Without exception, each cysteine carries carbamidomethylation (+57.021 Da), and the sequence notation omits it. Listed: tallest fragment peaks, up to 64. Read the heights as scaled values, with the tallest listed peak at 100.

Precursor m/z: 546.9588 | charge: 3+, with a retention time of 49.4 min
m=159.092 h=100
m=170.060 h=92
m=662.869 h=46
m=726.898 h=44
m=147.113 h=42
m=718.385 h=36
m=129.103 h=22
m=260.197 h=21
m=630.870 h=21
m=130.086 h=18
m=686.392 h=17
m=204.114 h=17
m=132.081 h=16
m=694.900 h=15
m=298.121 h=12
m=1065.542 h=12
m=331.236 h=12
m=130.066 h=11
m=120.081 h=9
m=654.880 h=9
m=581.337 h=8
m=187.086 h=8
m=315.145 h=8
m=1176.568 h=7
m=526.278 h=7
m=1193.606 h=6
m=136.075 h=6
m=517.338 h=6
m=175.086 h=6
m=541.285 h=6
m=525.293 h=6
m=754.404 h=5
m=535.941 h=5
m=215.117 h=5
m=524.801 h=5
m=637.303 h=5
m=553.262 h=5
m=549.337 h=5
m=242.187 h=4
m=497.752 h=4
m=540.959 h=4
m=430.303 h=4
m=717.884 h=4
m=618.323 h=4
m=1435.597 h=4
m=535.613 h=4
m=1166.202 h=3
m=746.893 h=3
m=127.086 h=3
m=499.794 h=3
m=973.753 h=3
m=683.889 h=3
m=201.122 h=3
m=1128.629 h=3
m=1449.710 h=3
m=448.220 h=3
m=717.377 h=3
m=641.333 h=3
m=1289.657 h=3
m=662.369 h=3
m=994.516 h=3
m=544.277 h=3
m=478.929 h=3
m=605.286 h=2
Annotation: y1 at 147.113, y2 at 260.197, y3 at 331.236, y4 at 430.303, y5 at 517.338, y9++ at 524.801, y10++ at 581.337, y11++ at 662.869, y12++ at 726.898, b2 at 315.145, b9++ at 605.286, b12++ at 746.893, y1-H2O at 129.103, y1-NH3 at 130.086, y2-H2O at 242.187, y10-CH4SO++ at 549.337, y11-CH4SO++ at 630.870, y12-CH4SO++ at 694.900, y12-NH3++ at 718.385, b2-NH3 at 298.121, b8-NH3++ at 553.262, precursor-H2O+++ at 540.959, precursor-NH3+++ at 541.285, imm(Y) at 136.075, imm(W) at 159.092
First choice: WQYIRLM(+15.99)DSVALK - 99%
Chemical formula: C75H119N19O20S; Calculated monoisotopic mass: 1637.8599 Da; Backbone bonds with an ion: 9 of 12; Source protein: CXXC motif containing zinc binding protein (CZIB, Q9NWV4); Location: 43-55

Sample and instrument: The biological source of the sample is Homo sapiens. The sample was digested using trypsin. Fragment ions were generated by HCD.